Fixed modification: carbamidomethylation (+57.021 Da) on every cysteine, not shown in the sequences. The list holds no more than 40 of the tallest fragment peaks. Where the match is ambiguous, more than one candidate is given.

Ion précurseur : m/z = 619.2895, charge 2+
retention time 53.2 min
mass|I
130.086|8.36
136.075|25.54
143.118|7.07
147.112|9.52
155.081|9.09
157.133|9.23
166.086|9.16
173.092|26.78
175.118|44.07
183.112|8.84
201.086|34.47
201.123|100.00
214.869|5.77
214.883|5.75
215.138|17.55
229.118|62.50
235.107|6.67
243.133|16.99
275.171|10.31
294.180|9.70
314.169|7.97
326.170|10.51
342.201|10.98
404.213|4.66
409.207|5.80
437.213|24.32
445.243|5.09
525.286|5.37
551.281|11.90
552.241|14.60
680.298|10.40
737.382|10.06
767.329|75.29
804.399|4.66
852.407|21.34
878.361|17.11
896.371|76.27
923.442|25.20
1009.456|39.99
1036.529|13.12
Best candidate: DLLESQDFDR
Probability: 99%
Chemical formula: C52H80N14O21; Monoisotopic mass: 1236.5622 Da; Error: +1.8 ppm; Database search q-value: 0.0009; Precursor neutral mass: 1236.564 Da; Order taken from the database: D1-L2, F8-D9
Ions assigned:
- y1+, 175.12
- a2+, 201.12
- LE-CO internal, 215.14
- b2+, 229.12
- LE internal, 243.13
- b3+, 342.20
- y3+, 437.21
- y4+, 552.24
- y5+, 680.30
- y6+, 767.33
- y7-H2O+, 878.36
- y7+, 896.37
- y8+, 1009.46

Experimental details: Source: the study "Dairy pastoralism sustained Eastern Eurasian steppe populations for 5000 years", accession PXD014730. Sample conditions: organism: Homo sapiens (ancient); material: dental calculus; extract: demineralized, SP3 protein extraction. Protease for the digest: trypsin. The data come from Q Exactive.